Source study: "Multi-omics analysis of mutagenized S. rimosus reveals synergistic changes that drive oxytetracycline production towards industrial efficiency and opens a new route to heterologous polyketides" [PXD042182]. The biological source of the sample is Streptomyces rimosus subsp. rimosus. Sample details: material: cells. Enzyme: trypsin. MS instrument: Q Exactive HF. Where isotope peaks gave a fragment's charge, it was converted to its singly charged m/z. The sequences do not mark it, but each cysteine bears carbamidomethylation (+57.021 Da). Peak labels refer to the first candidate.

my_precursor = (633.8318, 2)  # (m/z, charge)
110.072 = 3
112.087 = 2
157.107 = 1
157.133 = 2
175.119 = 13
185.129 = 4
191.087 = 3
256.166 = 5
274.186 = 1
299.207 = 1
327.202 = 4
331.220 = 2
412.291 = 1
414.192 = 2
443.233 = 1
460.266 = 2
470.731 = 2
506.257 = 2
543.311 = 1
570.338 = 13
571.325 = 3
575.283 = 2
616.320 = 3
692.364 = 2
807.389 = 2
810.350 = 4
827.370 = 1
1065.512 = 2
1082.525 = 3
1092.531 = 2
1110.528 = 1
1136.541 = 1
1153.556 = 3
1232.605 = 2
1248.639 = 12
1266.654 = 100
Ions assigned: [(175.119, "y1 +R"), (331.220, "y2 +R"), (460.266, "y3 +E"), (575.283, "y4 +D"), (827.370, "y6 +HD"), (414.192, "y6^2"), (470.731, "y7^2 +L"), (506.257, "y8^2 +A"), (1082.525, "y9 +A"), (1153.556, "y10 +A"), (185.129, "b2 +LA"), (256.166, "b3 +A"), (327.202, "b4 +A"), (692.364, "b7 +LHD"), (807.389, "b8 +D"), (1092.531, "b10 +ER"), (157.107, "y1-H2O"), (443.233, "y3-NH3"), (810.350, "y6-NH3"), (1065.512, "y9-NH3"), (1136.541, "y10-NH3"), (157.133, "a2"), (299.207, "a4"), (1266.654, "parent"), (110.072, "Imm-H"), (112.087, "Imm-R-NH3")]
Rank 1: LAAALHDDERR 99%
PTMs: none
Precursor mass error: +1.1 ppm
Share of listed intensity explained: 81%
Organism: Streptomyces rimosus
Measured neutral mass: 1265.649 Da
Order not shown by the fragments: H6-D7